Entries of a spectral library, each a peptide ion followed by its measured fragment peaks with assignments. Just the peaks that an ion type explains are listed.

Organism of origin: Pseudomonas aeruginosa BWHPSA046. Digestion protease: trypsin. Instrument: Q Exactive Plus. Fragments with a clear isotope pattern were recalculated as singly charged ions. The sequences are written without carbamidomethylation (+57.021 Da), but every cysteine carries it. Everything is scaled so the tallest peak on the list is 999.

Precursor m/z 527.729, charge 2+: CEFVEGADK
'765.372','706' = y7+
'618.307','280' = y6+
'519.240','281' = y5+
'518.721','144' = precursor-H2O++
'437.147','136' = b3+
'390.199','129' = y4+
'290.081','204' = b2+
'262.086','375' = a2+
'133.044','319' = a1+
'129.103','301' = y1-H2O+
'120.081','999' = Imm-F
'102.055','118' = Imm-E
Reliability: 99%